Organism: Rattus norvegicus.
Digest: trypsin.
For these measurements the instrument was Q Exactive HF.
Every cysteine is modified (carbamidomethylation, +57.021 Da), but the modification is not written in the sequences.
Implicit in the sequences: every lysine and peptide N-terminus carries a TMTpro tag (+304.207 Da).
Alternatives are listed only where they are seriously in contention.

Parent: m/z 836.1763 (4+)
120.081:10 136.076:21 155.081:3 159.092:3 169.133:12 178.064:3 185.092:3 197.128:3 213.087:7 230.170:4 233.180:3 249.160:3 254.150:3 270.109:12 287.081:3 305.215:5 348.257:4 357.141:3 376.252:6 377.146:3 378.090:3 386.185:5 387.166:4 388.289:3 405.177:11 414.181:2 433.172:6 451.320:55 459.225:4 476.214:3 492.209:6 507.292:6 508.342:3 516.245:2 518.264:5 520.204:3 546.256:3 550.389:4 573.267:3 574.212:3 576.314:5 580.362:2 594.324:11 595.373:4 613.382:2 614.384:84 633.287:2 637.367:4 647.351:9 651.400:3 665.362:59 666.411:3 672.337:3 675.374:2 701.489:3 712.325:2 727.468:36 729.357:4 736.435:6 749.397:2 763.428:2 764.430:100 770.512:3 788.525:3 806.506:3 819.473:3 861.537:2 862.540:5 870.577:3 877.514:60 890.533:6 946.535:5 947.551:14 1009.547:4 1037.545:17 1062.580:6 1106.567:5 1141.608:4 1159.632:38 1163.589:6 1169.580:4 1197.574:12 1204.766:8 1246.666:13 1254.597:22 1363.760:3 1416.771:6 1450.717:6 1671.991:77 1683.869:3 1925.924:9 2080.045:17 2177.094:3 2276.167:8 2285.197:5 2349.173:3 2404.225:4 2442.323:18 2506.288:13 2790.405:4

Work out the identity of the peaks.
[(451.32, "y1 +K"), (614.38, "y2 +Y"), (727.47, "y3 +L"), (890.53, "y4 +Y"), (947.55, "y5 +G"), (1062.58, "y6 +D"), (1159.63, "y7 +P"), (1246.67, "y8 +S"), (1416.77, "y10 +GL"), (376.25, "b1 +A"), (507.29, "b2 +M"), (594.32, "b3 +S"), (665.36, "b4 +A"), (764.43, "b5 +V"), (877.51, "b6 +L"), (1037.55, "b7 +C"), (1197.57, "b8 +C"), (1254.60, "b9 +G"), (1450.72, "b11 +PV"), (1925.92, "b15"), (576.31, "b3-18"), (647.35, "b4-18"), (348.26, "a1"), (637.37, "a4"), (736.44, "a5"), (1009.55, "a7"), (1169.58, "a8"), (155.08, "int(GP)"), (169.13, "int(PV-28)"), (185.09, "int(SP)"), (197.13, "int(PV)"), (213.09, "int(PD)"), (254.15, "int(GPV)"), (270.11, "int(PDG)"), (357.14, "int(SPDG)"), (377.15, "int(FDN)"), (378.09, "int(CCG)"), (414.18, "int(CGPV)"), (433.17, "int(PDGY)"), (459.23, "int(PVFD)"), (476.21, "int(VFDN)"), (546.26, "int(PDGYL)"), (573.27, "int(PVFDN)"), (672.34, "int(PVFDNV)"), (120.08, "imm F"), (136.08, "imm Y"), (305.22, "cleaved tag")]

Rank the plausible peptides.
AMSAVLCCGPVFDNVGLSPDGYLYK
Probability: 99%

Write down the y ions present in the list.
y1, y2, y3, y4, y5, y6, y7, y8 and y10.

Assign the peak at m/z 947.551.
The ion at m/z 947.551 is y5, corresponding to the last 5 residues (GYLYK), charge 1+.

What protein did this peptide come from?
FRY microtubule binding protein (Fry, A0A096MKB4), residues 1205 to 1229 (not unique: other genes encoding it, 1).